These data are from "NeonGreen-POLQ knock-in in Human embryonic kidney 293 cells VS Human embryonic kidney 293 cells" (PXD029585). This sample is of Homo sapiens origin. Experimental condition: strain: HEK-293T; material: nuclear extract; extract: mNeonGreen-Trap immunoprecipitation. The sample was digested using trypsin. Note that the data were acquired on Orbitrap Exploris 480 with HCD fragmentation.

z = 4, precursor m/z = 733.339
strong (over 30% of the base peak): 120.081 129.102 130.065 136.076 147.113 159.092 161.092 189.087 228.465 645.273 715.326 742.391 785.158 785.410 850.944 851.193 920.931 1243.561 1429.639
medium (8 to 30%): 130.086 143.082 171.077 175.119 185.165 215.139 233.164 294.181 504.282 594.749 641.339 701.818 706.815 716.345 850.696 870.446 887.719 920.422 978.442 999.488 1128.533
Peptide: EAFGFEQAVREYTLQSFGEM(ox)ADNFK
Reliability: 60%
Neutral mass: 2929.327 Da
Marked peaks:
mz,ion
120.081,F immonium
129.102,y1-H2O
130.086,y1-NH3
136.076,Y immonium
147.113,y1
294.181,y2
645.273,y11++
701.818,y12++
920.422,b16-NH3++